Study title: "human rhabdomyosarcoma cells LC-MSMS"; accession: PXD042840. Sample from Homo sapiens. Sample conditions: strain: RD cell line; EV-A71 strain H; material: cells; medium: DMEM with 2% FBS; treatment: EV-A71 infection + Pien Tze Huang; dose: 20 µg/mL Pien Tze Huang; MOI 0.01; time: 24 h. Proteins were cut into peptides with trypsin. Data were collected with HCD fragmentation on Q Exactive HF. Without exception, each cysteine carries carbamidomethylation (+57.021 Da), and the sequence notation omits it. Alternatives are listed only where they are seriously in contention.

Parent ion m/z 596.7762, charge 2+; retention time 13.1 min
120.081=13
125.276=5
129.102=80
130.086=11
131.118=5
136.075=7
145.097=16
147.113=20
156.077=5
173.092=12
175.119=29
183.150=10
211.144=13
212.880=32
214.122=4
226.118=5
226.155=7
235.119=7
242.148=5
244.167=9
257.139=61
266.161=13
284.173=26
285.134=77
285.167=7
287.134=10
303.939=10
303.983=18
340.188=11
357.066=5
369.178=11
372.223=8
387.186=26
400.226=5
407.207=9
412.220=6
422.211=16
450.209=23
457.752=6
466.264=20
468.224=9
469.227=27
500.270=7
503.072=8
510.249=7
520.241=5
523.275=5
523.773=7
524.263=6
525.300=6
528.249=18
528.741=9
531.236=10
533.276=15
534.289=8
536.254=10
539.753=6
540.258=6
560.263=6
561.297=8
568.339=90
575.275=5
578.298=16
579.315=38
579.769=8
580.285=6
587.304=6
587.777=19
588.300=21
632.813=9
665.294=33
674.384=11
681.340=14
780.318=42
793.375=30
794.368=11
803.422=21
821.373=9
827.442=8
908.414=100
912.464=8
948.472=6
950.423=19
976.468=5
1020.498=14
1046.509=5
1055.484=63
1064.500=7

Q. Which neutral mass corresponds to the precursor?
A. 1191.538 Da, found by subtracting 1.00728 from the m/z and multiplying the difference by 2.

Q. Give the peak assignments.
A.
m/z 175.12: y1 +R
m/z 407.21: y3 +MT
m/z 536.25: y4 +E
m/z 665.29: y5 +E
m/z 780.32: y6 +D
m/z 908.41: y7 +K
m/z 1055.48: y8 +F
m/z 285.13: b2 +HF
m/z 510.25: b4-H2O
m/z 257.14: a2
m/z 520.24: int. FKDE
m/z 120.08: imm F

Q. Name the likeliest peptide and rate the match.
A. HFKDEEMTR
Probability: 99%

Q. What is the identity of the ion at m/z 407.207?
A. The ion y3 accounts for m/z 407.207: the last 3 residues (MTR), charge 1+.

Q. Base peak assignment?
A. The signal at m/z 908.414 corresponds to y7, namely the last 7 residues (KDEEMTR), charge 1+.

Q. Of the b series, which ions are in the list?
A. b2.